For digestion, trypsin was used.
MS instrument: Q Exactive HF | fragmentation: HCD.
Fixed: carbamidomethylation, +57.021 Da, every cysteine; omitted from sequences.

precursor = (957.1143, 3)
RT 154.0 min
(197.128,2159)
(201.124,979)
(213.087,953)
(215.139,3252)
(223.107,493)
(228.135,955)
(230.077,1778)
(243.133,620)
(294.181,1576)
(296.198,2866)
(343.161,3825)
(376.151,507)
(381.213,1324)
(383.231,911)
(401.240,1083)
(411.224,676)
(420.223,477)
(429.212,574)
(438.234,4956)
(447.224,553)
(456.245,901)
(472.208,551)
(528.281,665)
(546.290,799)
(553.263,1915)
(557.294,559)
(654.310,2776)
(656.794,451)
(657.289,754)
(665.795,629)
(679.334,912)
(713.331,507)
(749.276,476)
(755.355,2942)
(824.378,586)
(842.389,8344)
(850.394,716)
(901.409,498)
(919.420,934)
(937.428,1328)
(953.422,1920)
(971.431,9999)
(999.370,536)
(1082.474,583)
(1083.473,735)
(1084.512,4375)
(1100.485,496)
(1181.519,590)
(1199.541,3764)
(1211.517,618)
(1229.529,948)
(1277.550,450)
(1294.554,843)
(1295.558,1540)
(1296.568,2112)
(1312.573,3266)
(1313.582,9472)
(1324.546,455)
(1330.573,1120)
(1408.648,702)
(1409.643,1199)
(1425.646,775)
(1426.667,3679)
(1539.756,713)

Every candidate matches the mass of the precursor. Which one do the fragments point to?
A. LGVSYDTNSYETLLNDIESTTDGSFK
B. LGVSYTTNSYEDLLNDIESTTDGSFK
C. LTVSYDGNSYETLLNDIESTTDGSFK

C, namely LTVSYDGNSYETLLNDIESTTDGSFK. b and y ions matched in the spectrum: 19 for A, 15 for B and 22 for C.

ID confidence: very high, 99%
Assigned peaks: y2 (294.181) | y3 (381.213) | y4 (438.234) | y5 (553.263) | y6 (654.310) | y7 (755.355) | y8 (842.389) | y9 (971.431) | y10 (1084.512) | y11 (1199.541) | y12 (1313.582) | y12^2 (657.289) | y13 (1426.667) | y14 (1539.756) | b2 (215.139) | b4 (401.240) | b6 (679.334) | b8 (850.394) | b9 (937.428) | b10 (1100.485) | b11 (1229.529) | b12 (1330.573) | y4-H2O (420.223) | y8-H2O (824.378) | y9-H2O (953.422) | y11-H2O (1181.519) | y12-NH3 (1296.568) | y13-H2O (1408.648) | y13-NH3 (1409.643) | b2-H2O (197.128) | b3-H2O (296.198) | b4-H2O (383.231) | b5-H2O (546.290) | b9-H2O (919.420) | b10-H2O (1082.474) | b10-NH3 (1083.473) | b11-H2O (1211.517) | b12-H2O (1312.573) | b13-H2O (1425.646) | int(TV) (201.124) | int(LN) (228.135) | int(ND) (230.077) | int(IE) (243.133) | int(LND) (343.161) | int(LLND) (456.245)